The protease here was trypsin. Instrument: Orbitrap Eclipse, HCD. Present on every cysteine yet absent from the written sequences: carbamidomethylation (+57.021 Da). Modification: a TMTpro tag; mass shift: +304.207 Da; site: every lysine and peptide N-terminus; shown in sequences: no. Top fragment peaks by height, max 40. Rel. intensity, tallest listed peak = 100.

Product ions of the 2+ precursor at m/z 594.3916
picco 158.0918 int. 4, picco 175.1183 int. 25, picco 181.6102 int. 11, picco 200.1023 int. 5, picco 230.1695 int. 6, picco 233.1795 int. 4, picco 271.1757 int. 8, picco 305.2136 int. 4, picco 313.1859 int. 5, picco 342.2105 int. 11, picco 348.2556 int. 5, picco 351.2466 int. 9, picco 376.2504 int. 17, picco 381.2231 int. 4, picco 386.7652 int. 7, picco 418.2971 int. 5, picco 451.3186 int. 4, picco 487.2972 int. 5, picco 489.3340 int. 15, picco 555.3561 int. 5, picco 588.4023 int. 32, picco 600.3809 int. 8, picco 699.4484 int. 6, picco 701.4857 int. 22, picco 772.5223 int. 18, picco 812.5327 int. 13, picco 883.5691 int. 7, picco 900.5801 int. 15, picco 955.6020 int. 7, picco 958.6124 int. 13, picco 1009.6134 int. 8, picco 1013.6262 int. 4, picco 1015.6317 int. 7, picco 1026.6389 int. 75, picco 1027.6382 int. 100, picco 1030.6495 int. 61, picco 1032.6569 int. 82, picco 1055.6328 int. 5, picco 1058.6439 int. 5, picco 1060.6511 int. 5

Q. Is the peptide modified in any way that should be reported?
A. None.

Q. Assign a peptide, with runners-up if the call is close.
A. ALVLAQIR - confident

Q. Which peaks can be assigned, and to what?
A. 175.12 [y1], 487.30 [y4], 600.38 [y5], 699.45 [y6], 812.53 [y7], 376.25 [b1], 489.33 [b2], 588.40 [b3], 701.49 [b4], 772.52 [b5], 900.58 [b6], 158.09 [y1-NH3], 271.18 [y2-NH3], 348.26 [a1], 313.19 [int. LAQ], 305.21 [tag ion]

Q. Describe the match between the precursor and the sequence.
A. Compared with the calculated m/z (594.3934), the error amounts to -3.0 ppm.

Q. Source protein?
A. Elongator complex protein 1 (ELP1, O95163), residues 723 to 730.